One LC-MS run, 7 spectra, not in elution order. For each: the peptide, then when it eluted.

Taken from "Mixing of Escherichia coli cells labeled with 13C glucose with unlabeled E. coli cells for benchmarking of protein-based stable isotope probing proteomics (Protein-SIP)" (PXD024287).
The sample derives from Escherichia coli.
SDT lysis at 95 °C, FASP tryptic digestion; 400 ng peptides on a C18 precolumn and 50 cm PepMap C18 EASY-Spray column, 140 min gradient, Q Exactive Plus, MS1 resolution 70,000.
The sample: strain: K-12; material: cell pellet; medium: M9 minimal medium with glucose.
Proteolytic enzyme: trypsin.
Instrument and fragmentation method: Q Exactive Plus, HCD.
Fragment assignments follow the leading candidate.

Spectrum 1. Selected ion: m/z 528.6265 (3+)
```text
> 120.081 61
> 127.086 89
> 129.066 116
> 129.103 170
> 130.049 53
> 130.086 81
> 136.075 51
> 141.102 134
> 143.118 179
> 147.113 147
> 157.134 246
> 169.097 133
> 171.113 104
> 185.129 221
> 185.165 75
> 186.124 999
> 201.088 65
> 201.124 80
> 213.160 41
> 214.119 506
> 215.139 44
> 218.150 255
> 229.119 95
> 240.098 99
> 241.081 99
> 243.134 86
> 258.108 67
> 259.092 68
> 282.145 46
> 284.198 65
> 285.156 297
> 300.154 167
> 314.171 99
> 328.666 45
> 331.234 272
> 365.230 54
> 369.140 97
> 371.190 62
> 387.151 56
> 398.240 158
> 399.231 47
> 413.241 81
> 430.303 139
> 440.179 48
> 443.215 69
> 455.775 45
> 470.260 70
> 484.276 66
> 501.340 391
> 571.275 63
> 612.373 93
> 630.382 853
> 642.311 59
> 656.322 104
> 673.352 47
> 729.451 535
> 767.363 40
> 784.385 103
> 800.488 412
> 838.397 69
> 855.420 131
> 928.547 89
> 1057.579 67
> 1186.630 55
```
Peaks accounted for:
- 129.103: y1-18
- 130.086: y1-17
- 143.118: internal-VA-28
- 147.113: y1
- 157.134: internal-AL-28
- 171.113: internal-VA
- 185.129: internal-AL
- 185.165: internal-VL-28
- 186.124: a2
- 201.088: internal-EA
- 201.124: y2-17
- 213.160: internal-VL
- 214.119: b2
- 215.139: internal-LE-28
- 218.150: y2
- 229.119: internal-VE
- 240.098: internal-EQ-18
- 241.081: internal-EE-18
- 243.134: internal-LE
- 258.108: internal-EQ
- 259.092: internal-EE
- 282.145: internal-AVE-18
- 284.198: internal-VAL
- 285.156: b3
- 300.154: internal-AVE
- 314.171: internal-ALE
- 331.234: y3
- 365.230: y7^2
- 369.140: internal-EEQ-18
- 371.190: internal-AVEA
- 387.151: internal-EEQ
- 398.240: b4
- 413.241: internal-VALE
- 430.303: y4
- 443.215: internal-ALEE
- 455.775: y9-18^2
- 501.340: y5
- 612.373: y6-18
- 630.382: y6
- 656.322: b6
- 729.451: y7
- 767.363: b7-17
- 784.385: b7
- 800.488: y8
- 838.397: b8-17
- 855.420: b8
- 928.547: y9
- 1057.579: y10
- 1186.630: y11
What it could be:
1. NVALEEQAVEAVLAK - high, 99%
RT (min): 92.3

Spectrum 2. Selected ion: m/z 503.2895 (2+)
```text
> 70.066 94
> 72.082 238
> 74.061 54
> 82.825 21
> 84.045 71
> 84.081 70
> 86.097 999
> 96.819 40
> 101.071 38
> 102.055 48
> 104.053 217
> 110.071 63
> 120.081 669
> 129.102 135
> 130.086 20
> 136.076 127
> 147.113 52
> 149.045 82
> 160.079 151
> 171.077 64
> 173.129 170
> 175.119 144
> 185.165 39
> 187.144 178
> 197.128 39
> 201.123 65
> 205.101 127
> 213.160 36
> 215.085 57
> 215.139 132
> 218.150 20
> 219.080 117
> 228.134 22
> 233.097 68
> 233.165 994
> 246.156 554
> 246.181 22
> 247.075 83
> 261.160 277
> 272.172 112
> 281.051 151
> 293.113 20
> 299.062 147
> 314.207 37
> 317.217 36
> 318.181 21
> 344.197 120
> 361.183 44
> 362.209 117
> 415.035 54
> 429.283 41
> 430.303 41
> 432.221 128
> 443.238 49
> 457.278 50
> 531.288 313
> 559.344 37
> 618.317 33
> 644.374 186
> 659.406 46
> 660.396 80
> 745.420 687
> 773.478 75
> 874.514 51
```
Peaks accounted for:
- 72.082: immonium V
- 74.061: immonium T
- 86.097: immonium L/I
- 120.081: immonium F
- 175.119: y1
- 185.165: internal-LV-28
- 187.144: internal-IT-28
- 197.128: internal-IT-18
- 213.160: internal-LV
- 215.139: internal-IT
- 233.165: a2
- 246.156: y2
- 261.160: b2
- 314.207: internal-TLV
- 344.197: b3-18
- 361.183: y3
- 362.209: b3
- 432.221: y4
- 457.278: b4-18
- 531.288: y5
- 644.374: y6
- 745.420: y7
What it could be:
1. FITLVADAR - high, 99%
RT (min): 71.2

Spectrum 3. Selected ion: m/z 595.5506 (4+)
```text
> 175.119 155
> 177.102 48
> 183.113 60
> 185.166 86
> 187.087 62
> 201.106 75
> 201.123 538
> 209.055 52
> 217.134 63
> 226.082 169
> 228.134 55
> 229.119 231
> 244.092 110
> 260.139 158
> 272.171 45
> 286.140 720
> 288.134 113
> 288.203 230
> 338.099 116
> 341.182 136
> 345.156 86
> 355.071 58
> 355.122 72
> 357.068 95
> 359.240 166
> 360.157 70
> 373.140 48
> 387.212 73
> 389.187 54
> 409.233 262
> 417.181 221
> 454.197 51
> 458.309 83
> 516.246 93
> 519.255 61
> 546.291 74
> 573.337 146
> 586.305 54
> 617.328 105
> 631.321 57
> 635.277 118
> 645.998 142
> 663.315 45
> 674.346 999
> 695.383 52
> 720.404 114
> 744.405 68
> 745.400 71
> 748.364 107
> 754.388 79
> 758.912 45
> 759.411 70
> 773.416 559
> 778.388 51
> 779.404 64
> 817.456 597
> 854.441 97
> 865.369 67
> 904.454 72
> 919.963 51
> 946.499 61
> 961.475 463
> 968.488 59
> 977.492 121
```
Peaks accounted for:
- 175.119: y1
- 260.139: a2
- 272.171: y2
- 288.134: b2
- 345.156: b3
- 409.233: y3
- 631.321: y10^2
- 645.998: y16^3
- 754.388: y12^2
- 854.441: y14^2
- 919.963: y15^2
- 968.488: y16^2
What it could be:
1. TWGVPMSLFVHKDTEELHPR - high, 99%
RT (min): 77.7

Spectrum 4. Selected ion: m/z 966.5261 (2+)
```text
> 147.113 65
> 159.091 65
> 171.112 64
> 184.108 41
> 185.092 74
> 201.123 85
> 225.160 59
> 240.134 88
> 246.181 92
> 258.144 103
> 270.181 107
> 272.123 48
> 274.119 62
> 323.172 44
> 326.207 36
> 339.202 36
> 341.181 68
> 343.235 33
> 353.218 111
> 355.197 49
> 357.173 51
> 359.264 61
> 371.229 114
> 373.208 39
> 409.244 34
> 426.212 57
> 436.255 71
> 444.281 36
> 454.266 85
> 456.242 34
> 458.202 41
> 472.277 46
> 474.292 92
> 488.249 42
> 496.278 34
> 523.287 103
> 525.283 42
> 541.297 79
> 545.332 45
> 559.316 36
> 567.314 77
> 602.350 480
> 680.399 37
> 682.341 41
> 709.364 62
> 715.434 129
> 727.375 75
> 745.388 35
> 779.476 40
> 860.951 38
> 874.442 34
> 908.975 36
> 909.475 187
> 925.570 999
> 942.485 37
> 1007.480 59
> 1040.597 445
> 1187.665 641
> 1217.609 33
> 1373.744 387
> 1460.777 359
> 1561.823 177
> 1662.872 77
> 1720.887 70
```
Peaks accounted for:
- 147.113: y1
- 159.091: immonium W
- 171.112: b2
- 201.123: internal-VT
- 240.134: internal-GVT-18
- 246.181: y2
- 258.144: internal-GVT
- 270.181: b3
- 274.119: internal-SW
- 343.235: a4
- 353.218: b4-18
- 357.173: internal-IGAD
- 359.264: y3
- 371.229: b4
- 444.281: a5
- 454.266: b5-18
- 472.277: b5
- 474.292: y4
- 541.297: b6-18
- 545.332: y5
- 567.314: internal-PLIGAD
- 602.350: y6
- 715.434: y7
- 727.375: b7-18
- 745.388: b7
- 874.442: b8-18
- 925.570: y9
- 1007.480: b9
- 1040.597: y10
- 1187.665: y11
- 1217.609: b11
- 1373.744: y12
- 1460.777: y13
- 1561.823: y14
- 1662.872: y15
What it could be:
1. LGVTTSWFDPLIGADIVK - high, 99%
RT (min): 116.1

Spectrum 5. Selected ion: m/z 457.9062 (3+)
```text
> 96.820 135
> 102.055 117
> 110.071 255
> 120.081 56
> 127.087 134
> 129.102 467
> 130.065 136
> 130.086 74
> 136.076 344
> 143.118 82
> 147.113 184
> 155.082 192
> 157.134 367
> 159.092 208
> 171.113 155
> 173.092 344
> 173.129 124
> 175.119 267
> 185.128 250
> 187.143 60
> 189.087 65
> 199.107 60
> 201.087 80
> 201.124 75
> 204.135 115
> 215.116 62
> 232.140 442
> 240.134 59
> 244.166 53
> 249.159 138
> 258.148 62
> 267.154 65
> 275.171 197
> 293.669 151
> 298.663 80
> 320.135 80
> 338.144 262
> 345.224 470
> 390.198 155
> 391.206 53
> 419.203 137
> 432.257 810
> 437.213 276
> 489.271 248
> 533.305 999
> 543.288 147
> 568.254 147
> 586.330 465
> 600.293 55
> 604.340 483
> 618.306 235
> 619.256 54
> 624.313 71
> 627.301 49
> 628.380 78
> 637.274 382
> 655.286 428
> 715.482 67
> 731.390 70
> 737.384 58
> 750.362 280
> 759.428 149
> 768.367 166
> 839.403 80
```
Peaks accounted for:
- 102.055: a1
- 110.071: immonium H
- 143.118: internal-IG-28
- 157.134: internal-LA-28
- 171.113: internal-IG
- 173.092: a2
- 173.129: internal-SL-28
- 175.119: y1
- 185.128: internal-LA
- 189.087: internal-TS
- 201.087: b2
- 201.124: internal-SL
- 215.116: y2-17
- 232.140: y2
- 258.148: y5-18^2
- 267.154: y5^2
- 293.669: y6-18^2
- 320.135: b3-18
- 338.144: b3
- 345.224: y3
- 419.203: b4-18
- 432.257: y4
- 437.213: b4
- 533.305: y5
- 568.254: b5
- 586.330: y6-18
- 604.340: y6
- 637.274: b6-18
- 655.286: b6
- 750.362: b7-18
- 768.367: b7
- 839.403: b8
What it could be:
1. EAHVMSLATSIGR - high, 99%
Probable second peptide in the scan: EKPTWLEVDAGK/3 at m/z 458.24, with y1 147.113, y2 204.135, y3 275.171, y4 390.198, y6 618.306, y7 731.390
RT (min): 61.5

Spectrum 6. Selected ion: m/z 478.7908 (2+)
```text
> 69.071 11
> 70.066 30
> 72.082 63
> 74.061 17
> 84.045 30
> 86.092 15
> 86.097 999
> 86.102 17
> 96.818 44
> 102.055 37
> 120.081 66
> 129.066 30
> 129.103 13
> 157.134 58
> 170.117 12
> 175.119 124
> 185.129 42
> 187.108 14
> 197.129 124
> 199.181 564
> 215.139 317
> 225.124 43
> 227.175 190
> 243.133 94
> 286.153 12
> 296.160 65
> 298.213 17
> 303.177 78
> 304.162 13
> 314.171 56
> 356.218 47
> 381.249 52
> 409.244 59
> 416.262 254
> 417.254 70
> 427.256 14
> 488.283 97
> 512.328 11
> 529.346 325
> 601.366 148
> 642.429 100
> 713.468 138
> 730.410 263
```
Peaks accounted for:
- 84.045: immonium E-18
- 86.097: immonium L/I
- 102.055: immonium E
- 157.134: internal-LA-28
- 175.119: y1
- 185.129: internal-LA
- 199.181: a2
- 215.139: internal-IE-28
- 225.124: internal-IE-18
- 227.175: b2
- 243.133: internal-IE
- 286.153: y2-18
- 296.160: internal-ELA-18
- 298.213: internal-LAL
- 304.162: y2
- 314.171: internal-ELA
- 356.218: b3
- 427.256: internal-IELA
- 488.283: y4
- 601.366: y5
- 730.410: y6
What it could be:
1. LIELALER - high, 99%
RT (min): 74.4

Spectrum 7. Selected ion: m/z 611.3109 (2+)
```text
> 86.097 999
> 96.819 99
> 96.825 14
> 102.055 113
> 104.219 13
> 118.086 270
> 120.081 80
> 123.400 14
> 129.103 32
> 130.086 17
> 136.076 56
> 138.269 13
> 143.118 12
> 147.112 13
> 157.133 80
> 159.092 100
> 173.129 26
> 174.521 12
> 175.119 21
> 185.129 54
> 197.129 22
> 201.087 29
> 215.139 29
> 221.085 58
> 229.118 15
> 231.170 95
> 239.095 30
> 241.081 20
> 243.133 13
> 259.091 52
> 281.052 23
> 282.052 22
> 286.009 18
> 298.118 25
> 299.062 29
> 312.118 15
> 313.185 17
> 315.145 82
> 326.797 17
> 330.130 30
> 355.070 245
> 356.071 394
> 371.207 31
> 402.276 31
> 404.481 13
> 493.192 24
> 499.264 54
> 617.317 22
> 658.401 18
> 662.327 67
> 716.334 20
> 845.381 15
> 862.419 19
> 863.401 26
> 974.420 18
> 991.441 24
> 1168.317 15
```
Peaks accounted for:
- 86.097: immonium L/I
- 102.055: immonium E
- 118.086: y1
- 136.076: immonium Y
- 157.133: a2
- 159.092: immonium W
- 185.129: b2
- 201.087: internal-AE
- 215.139: internal-EI-28
- 231.170: y2
- 241.081: internal-EE-18
- 243.133: internal-EI
- 259.091: internal-EE
- 312.118: internal-AEE-18
- 315.145: internal-WQ
- 330.130: internal-AEE
- 371.207: b3
- 493.192: internal-YAEE
- 499.264: b4
- 662.327: b5
- 716.334: b6-17
- 845.381: b7-17
- 862.419: b7
- 974.420: b8-17
- 991.441: b8
What it could be:
1. ALWQYAEEIV - high, 99%
RT (min): 114.4